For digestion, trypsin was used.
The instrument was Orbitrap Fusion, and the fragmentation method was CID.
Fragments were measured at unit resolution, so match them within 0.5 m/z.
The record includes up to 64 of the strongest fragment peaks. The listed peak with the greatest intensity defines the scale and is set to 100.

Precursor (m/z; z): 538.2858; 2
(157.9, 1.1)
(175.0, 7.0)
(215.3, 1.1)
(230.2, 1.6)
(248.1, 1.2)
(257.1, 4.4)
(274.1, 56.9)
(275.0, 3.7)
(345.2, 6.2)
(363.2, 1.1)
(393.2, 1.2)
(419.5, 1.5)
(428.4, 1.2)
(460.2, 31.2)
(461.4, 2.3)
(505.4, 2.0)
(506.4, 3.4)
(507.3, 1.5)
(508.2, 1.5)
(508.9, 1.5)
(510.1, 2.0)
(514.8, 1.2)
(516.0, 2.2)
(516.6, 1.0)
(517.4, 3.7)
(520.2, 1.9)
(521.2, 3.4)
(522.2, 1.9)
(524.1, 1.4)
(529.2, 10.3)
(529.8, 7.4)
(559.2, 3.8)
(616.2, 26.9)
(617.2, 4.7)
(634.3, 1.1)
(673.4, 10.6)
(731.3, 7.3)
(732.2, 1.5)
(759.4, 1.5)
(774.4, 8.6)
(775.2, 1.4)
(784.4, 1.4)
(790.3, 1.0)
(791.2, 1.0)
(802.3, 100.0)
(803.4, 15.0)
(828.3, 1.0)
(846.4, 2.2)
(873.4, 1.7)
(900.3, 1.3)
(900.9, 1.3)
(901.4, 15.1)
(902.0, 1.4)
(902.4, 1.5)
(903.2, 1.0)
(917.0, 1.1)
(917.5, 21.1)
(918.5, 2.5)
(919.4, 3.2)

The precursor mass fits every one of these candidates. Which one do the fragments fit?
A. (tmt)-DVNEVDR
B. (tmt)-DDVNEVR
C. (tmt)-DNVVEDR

Choice B, (tmt)-DDVNEVR.

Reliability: 0.99
Fragment assignments:
ion	m/z
b5	802.3
y2	274.1
b2	460.2
y5	616.2
b6	901.4
b5 M+1	803.4
b4	673.4
parent-H2O^2+	529.2
a5	774.4
y6	731.3
y1	175.0
b1	345.2
y5 M+1	617.2
y2-NH3	257.1
b3	559.2
b2 M+1	461.4
y6 M+1	732.2